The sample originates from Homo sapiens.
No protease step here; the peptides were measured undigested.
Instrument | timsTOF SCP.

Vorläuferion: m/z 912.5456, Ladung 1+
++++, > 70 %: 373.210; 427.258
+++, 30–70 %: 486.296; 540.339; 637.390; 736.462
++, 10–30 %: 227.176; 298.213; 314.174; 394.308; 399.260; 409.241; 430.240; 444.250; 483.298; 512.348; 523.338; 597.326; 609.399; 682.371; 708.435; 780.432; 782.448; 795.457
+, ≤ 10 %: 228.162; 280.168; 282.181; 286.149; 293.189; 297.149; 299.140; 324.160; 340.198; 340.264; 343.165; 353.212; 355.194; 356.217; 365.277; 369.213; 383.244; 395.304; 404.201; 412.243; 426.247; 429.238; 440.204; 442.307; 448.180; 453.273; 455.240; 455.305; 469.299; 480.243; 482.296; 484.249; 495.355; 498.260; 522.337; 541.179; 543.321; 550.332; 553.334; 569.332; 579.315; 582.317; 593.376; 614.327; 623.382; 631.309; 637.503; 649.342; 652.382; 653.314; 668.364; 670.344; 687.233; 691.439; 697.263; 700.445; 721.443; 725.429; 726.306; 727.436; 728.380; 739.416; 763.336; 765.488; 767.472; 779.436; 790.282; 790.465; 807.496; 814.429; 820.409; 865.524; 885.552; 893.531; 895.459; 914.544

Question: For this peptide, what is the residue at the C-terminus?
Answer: The residue is valine (V).

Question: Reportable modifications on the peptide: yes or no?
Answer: Modifications to report: none.

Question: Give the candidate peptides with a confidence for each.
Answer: LLAELPASV
Reliability: 99%

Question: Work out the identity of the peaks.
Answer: 227.176 = b2, 282.181 = internal LPA, 298.213 = b3, 314.174 = internal LAE, 355.194 = y4-H2O, 369.213 = internal LPAS, 373.210 = y4, 399.260 = a4, 409.241 = b4-H2O, 427.258 = b4, 486.296 = y5, 512.348 = a5, 522.337 = b5-H2O, 540.339 = b5, 597.326 = y6-H2O, 609.399 = a6, 637.390 = b6, 668.364 = y7-H2O, 708.435 = b7, 767.472 = a8, 795.457 = b8